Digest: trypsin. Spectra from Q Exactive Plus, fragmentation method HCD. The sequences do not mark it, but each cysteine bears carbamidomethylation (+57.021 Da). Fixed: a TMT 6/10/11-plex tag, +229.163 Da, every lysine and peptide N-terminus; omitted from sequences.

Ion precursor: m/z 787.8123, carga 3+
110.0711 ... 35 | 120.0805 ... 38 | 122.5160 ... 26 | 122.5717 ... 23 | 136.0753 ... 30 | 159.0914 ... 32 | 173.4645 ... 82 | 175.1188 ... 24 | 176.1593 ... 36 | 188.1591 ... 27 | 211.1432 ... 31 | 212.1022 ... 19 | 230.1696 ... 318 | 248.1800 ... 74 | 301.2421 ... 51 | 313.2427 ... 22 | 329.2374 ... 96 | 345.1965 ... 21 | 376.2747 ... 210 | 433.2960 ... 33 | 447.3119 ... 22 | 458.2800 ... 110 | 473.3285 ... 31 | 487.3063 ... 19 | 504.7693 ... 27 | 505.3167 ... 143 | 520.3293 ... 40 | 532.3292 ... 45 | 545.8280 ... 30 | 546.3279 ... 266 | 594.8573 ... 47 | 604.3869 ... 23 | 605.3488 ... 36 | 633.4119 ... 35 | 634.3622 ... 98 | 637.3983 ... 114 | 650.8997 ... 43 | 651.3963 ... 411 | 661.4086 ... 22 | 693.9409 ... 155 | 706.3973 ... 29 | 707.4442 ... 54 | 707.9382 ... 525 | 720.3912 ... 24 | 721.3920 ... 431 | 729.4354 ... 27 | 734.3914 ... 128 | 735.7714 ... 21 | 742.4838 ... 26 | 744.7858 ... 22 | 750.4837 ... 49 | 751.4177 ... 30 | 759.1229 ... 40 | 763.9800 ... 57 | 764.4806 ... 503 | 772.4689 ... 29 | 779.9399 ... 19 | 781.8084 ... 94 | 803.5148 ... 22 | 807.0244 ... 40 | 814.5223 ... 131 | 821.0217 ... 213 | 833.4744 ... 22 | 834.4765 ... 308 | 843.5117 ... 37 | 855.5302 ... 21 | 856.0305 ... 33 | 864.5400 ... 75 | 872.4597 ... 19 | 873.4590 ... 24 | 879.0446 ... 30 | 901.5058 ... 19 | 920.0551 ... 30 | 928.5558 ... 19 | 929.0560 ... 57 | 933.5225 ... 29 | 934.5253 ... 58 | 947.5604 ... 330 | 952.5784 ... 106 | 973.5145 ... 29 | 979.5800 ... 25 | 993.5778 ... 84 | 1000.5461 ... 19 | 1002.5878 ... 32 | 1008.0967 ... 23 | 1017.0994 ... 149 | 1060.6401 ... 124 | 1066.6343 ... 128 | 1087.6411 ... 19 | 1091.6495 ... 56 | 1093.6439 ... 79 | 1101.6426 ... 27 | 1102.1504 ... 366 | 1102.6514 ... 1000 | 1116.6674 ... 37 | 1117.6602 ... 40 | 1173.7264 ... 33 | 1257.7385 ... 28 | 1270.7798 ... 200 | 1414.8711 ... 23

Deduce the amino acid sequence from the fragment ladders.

Precursor neutral mass is 2360.415 Da (m/z 787.8123, charge state 3+).

y series, read from the C-terminus, beginning at water plus a proton (19.018):
y1 376.2747: +357.2569 = K(+229.16)
y2 505.3167: +129.0420 = a mass that would fit E
y3 634.3622: +129.0455 = E
y4 721.3920: +87.0298 = S
y5 834.4765: +113.0845 = L/I
y6 947.5604: +113.0839 = L/I
y7 1060.6401: +113.0797 = L/I
y8 1173.7264: +113.0863 = L/I
y9 1270.7798: +97.0534 = P
Difference between MH+ and the last y ion: 1090.64 = a gap, not read here

Beginning at a proton (1.007), read the b ions from the N-terminus:
b1 329.2374: +328.2301 = V with the terminal +229.16
b2 458.2800: +129.0426 = E
b3 605.3488: +147.0688 = F
b4 734.3914: +129.0426 = E
b5 1091.6495: +357.2581 = K(+229.16)
b(n) 1414.8711: +323.2216 = a gap, not read here

Sequence with mass gaps: VEFEKPLLLLSE{129.0420}K. Any L could be I.

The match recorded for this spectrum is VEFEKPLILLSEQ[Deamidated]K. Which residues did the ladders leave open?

129.0420 = Q[Deamidated] (calculated 129.043)
Calculated mass 2360.418 Da; observed 2360.415 Da.

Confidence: 0.99
Fragment annotation: 707.9382 b8 2+, 764.4806 b9 2+, 721.3920 y4, 651.3963 b7 2+, 947.5604 y6, 230.1696 intact tag, 834.4765 y5, 546.3279 b5 2+, 821.0217 b10 2+, 376.2747 y1, 1270.7798 y9, 1017.0994 y13 2+, 505.3167 y2, 814.5223 y10 2+, 734.3914 b4, 1060.6401 y7, 458.2800 b2, 952.5784 y12 2+, 634.3622 y3, 329.2374 b1, 781.8084 precursor-H2O 3+, 993.5778 b13 2+, 864.5400 b11 2+, 929.0560 b12 2+, 1091.6495 b5, 301.2421 a1, 594.8573 b6 2+, 120.0805 immonium F, 605.3488 b3, 1173.7264 y8, 856.0305 b11-NH3 2+, 211.1432 PL internal, 879.0446 y11 2+, 920.0551 b12-H2O 2+, 706.3973 a4, 1414.8711 b8, 1008.0967 y13-H2O 2+, 855.5302 b11-H2O 2+, 487.3063 y2-H2O